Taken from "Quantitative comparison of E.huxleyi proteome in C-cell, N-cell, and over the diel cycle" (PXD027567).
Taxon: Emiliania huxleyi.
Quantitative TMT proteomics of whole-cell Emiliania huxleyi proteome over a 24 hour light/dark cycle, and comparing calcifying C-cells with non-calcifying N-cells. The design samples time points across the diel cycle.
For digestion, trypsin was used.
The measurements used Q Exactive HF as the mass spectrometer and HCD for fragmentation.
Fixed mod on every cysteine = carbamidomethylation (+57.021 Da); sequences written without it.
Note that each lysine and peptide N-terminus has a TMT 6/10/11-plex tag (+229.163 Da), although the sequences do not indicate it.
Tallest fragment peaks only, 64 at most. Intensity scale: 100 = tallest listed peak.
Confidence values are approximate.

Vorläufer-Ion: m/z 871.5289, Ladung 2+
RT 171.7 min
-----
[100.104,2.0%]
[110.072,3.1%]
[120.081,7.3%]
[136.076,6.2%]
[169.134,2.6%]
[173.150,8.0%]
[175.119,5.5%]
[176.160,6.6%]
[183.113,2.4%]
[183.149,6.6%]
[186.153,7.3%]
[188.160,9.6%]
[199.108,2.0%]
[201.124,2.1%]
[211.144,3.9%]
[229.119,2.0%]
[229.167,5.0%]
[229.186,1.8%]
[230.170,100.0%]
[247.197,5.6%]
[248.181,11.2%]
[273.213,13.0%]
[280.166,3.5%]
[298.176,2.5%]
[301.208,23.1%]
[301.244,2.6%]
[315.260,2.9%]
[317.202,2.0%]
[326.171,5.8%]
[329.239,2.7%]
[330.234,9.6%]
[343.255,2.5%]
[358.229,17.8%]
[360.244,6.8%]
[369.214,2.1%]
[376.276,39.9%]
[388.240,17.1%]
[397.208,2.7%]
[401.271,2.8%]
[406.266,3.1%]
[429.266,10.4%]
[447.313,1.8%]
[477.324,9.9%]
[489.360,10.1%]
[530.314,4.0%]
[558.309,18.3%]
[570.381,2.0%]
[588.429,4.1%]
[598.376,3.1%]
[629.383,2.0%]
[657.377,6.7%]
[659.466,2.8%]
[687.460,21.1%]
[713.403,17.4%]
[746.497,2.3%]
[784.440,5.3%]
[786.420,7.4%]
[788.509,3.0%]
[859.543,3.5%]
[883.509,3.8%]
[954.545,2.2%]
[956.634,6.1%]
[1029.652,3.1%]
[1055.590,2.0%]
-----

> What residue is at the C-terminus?
Residue: lysine (K).

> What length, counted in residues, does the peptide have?
The peptide is 12 residues long.

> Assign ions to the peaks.
376.276 → y1 +K
489.360 → y2 +L
588.429 → y3 +V
659.466 → y4 +A
746.497 → y5 +S
956.634 → y7 +PL
358.229 → b1 +Q
429.266 → b2 +A
558.309 → b3 +E
657.377 → b4 +V
786.420 → b5 +E
330.234 → a1
401.271 → a2
530.314 → a3
629.383 → a4
280.166 → int(PLS-H2O)
298.176 → int(PLS)
326.171 → int(VEP)
369.214 → int(PLSA)
230.170 → cleaved tag

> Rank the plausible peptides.
QAEVEPLSAVLK (prob. 99%)

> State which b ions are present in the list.
b1, b2, b3, b4 and b5.

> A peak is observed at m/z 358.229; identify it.
For m/z 358.229, the assignment is b1: the first residue (Q), charge 1+.

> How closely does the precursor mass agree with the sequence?
Expected m/z 871.5268; deviation +2.4 ppm.